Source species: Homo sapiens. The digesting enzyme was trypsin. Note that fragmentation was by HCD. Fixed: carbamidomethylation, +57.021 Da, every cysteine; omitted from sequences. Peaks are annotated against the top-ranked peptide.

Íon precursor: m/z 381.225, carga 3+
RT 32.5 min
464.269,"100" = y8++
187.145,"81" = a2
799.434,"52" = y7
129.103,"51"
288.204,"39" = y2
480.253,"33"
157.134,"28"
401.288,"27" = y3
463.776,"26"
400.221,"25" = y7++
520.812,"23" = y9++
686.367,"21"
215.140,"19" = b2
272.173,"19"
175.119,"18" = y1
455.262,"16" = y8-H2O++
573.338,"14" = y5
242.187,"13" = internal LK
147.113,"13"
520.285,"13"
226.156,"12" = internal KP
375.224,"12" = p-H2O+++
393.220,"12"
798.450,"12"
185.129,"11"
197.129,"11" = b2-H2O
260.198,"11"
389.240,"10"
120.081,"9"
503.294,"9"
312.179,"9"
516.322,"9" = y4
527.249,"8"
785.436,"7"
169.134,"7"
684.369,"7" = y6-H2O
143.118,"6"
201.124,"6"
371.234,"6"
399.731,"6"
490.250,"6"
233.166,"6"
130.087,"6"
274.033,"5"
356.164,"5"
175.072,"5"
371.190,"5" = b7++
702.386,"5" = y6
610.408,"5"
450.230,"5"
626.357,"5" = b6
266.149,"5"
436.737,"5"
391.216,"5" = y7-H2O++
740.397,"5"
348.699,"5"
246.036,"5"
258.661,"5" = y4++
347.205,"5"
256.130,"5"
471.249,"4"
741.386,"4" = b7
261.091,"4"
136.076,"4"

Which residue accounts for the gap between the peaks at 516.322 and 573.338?
Gap of 57.016 observed, consistent with residue mass 57.021 for glycine (G).

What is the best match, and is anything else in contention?
1. TLKPEGN(deam)ILR (confidence 0.99)

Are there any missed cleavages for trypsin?
The peptide contains none.

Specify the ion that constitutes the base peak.
The identity of the m/z 464.269 peak is y8++: the last 8 residues (KPEGNILR), charge 2+.